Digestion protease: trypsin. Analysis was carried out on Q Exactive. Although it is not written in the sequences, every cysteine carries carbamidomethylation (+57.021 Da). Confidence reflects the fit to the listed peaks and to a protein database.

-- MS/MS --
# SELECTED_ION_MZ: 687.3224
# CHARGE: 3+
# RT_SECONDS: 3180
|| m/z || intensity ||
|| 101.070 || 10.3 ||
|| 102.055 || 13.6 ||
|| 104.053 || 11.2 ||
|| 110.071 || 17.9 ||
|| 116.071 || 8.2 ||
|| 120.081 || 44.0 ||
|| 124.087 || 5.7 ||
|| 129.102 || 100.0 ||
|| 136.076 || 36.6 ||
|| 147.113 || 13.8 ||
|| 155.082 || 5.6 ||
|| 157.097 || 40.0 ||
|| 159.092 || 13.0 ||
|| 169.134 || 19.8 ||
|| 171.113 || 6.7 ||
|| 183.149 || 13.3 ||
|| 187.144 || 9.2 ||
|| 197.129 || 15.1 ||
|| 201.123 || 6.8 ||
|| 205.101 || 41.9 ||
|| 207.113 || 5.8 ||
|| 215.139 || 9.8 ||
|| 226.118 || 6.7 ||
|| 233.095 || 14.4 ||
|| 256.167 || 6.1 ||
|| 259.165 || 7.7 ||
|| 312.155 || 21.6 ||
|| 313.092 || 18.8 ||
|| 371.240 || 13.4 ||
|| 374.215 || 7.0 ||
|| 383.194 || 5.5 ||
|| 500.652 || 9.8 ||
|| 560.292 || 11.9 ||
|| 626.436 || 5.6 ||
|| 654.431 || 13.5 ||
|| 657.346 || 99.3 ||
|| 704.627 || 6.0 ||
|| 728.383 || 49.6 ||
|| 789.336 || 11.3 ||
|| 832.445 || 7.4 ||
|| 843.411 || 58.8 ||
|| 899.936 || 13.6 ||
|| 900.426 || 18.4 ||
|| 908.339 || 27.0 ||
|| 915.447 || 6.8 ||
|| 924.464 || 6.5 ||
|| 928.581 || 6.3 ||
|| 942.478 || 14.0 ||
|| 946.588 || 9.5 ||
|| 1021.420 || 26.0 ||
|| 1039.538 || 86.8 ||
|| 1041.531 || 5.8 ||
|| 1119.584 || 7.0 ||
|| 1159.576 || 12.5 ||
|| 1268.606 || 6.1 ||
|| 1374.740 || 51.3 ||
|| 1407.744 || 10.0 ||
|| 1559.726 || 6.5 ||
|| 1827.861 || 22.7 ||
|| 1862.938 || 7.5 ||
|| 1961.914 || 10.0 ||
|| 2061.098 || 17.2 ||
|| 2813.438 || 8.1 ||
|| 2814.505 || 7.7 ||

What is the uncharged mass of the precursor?
Taking the proton mass 1.00728 off the m/z and then multiplying by 3 gives 2058.945 Da.

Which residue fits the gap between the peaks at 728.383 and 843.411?
Subtraction gives 115.028, which matches the residue mass of aspartate (D) (115.027).

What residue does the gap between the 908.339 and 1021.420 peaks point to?
The residue mass of leucine or isoleucine (L/I) is 113.084, which matches the gap of 113.081.

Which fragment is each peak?
y3 +QAR (374.215), y4 +W (560.292), y5 +P (657.346), y6 +A (728.383), y7 +D (843.411), y8 +V (942.478), y9 +P (1039.538), y16 (1827.861), b2 +TM (233.095), b8 (908.339), b9 +I (1021.420), y8-H2O (924.464), a2 (205.101), int(PV-CO) (169.134), int(PV) (197.129), int(PVD) (312.155), int(PVDA) (383.194), imm(Q) (101.070), imm(E) (102.055), imm(M) (104.053), imm(W) (159.092)

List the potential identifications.
TMDDMGKEIPVDAPWQAR
Chance of being right: 99%
Close rivals: -

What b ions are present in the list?
b2, b8 and b9.

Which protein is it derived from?
Amine oxidase [flavin-containing] A (Maoa, Q64133), residues 130 to 147.

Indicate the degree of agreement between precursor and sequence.
The error is -2.4 ppm relative to the theoretical m/z of 687.3240.